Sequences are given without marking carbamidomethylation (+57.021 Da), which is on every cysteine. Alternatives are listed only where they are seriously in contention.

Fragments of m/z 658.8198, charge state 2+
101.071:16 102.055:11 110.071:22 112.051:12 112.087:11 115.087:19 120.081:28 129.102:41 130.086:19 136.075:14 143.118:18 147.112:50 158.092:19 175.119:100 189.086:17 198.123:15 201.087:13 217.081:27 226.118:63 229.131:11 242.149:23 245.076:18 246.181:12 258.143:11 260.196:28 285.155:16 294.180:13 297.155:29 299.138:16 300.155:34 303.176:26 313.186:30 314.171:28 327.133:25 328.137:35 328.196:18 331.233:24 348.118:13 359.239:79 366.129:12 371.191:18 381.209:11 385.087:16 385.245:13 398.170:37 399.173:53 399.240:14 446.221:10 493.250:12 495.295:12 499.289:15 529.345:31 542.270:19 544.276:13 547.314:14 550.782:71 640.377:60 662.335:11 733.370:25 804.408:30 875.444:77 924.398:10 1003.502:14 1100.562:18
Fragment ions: 147.11 y1 +K | 246.18 y2 +V | 662.34 y6 | 733.37 y7 +A | 804.41 y8 +A | 875.44 y9 +A | 1003.50 y10 +Q | 1100.56 y11 +P | 550.78 y11 2+ | 217.08 b2 +SE | 129.10 y1-H2O | 130.09 y1-NH3 | 493.25 y10-H2O 2+ | 542.27 y11-NH3 2+ | 924.40 b10-H2O | 189.09 a2 | 297.16 int(PQA) | 101.07 imm Q | 102.06 imm E
What it could be:
  SEPQAAADATEVK [very high]
Monoisotopic mass: 1315.6256 Da; Precursor error: -0.4 ppm; Explained intensity: 32%; Backbone bonds with an ion: 8 of 12; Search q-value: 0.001; Protein: Brain acid soluble protein 1 (Basp1, Q91XV3); Protein's organism: Mus musculus

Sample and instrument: Material from Mus musculus was analysed. Recorded for this sample: genotype: wild type. Enzyme used for proteolysis: trypsin. Which instrument and fragmentation? Q Exactive Plus and HCD.